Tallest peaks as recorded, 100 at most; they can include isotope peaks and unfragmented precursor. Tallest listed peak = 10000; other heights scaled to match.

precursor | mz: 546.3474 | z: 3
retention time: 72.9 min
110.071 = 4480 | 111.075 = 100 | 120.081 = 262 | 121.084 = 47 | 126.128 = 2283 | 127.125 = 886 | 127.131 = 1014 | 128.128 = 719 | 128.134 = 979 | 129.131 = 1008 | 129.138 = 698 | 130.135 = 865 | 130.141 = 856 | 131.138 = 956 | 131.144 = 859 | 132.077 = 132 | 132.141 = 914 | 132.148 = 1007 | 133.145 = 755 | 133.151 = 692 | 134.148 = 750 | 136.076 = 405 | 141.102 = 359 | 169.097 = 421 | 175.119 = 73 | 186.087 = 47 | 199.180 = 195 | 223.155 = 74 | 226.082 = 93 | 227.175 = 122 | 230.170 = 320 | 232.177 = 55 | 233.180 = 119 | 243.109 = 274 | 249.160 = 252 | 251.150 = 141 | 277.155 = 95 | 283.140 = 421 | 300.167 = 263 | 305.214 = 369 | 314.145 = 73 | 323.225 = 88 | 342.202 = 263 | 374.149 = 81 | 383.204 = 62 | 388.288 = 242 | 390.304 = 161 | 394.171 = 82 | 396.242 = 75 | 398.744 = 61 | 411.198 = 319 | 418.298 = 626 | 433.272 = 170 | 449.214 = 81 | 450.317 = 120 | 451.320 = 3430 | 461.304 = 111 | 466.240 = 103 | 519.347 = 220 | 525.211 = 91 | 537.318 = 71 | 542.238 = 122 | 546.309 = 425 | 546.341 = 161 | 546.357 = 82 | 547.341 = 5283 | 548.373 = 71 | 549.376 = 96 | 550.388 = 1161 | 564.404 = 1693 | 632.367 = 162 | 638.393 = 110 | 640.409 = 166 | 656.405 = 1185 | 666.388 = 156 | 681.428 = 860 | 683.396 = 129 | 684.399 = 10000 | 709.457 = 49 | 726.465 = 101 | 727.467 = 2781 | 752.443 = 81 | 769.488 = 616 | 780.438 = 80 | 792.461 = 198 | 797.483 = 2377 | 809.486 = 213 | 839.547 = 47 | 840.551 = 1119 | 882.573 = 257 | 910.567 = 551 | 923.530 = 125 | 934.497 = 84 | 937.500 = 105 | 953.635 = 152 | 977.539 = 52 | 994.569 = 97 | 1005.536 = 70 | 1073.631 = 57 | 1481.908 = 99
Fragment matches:
451.320  y1+
564.404  y2+
727.467  y3+
840.551  y4+
953.635  y5+
418.298  b1+
684.399  b3+
797.483  b4+
910.567  b5+
1073.631  b6+
537.318  b6++
709.457  y3-H2O+
666.388  b3-H2O+
390.304  a1+
519.347  a2+
656.405  a3+
769.488  a4+
882.573  a5+
199.180  int(LI-CO)
223.155  int(HL-CO)
227.175  int(LI)
249.160  int(IY-CO)
251.150  int(HL)
277.155  int(IY)
110.071  Imm-H
136.076  Imm-Y
305.214  cleaved tag
126.128  reporter
127.125  reporter
127.131  reporter
128.128  reporter
128.134  reporter
129.131  reporter
129.138  reporter
130.135  reporter
130.141  reporter
131.138  reporter
131.144  reporter
132.141  reporter
132.148  reporter
133.145  reporter
133.151  reporter
134.148  reporter
111.075  Imm-H isotope
Best hit: (tmtpro)-LEHLIYLK(tmtpro) (prob. 0.99)
PTMs: a TMTpro tag on the N-terminus and a TMTpro tag on K8
Molecular formula: C66[13C]14H131N13[15N]4O18
Bond coverage: 6 of 7
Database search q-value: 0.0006
Residues whose order the peaks leave open: E2-H3

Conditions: The analysed material came from Rattus norvegicus. Young adult (8 weeks) and aged (70 weeks) rats received ethanol or water by gavage every other day ten times, then were tested for spatial memory and behavioral flexibility. Hippocampal proteomes and phosphoproteomes were compared between ethanol- and water-treated rats within each age group using TMTpro multiplexing, with one plex per age group fractionated into many runs. The sample: material: hippocampus; time: young adult (8 weeks old at start); tmt mix: ethanol gavage and water gavage rats; fraction: 18. The protein sample was treated with trypsin for digestion. Instrument: Q Exactive HF.